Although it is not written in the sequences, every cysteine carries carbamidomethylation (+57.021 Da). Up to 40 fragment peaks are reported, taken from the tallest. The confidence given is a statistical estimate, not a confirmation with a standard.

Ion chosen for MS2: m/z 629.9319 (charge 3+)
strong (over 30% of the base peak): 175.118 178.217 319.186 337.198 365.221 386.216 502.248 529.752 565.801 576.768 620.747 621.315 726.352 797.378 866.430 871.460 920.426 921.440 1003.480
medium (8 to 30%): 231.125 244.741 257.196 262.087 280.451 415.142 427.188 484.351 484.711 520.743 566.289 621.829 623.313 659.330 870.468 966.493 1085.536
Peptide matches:
  ETSDSSEPEEAPHTTDR [90%]
Chemical formula: C74H114N22O36
Explained intensity: 14%
Bonds covered: 4 of 16
Protein match: Rab effector MyRIP (MYRIP, Q8NFW9)
Position in protein: 506-522
Measured neutral mass: 1886.774 Da
Order not fixed by the main ion series: E1-E7, P8-E10, P12-D16
What each peak is: y1 at 175.118; b4-H2O at 415.142; y10 2+ at 576.768; y6 at 726.352; y7 at 797.378

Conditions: The sample originates from Homo sapiens. Experimental condition: material: retinal pigment epithelium, organelle-enriched fraction; clinical group: no AMD (Minnesota Grading System stage 1). Proteins were proteolysed with trypsin. Note that the instrument was Orbitrap Fusion Lumos.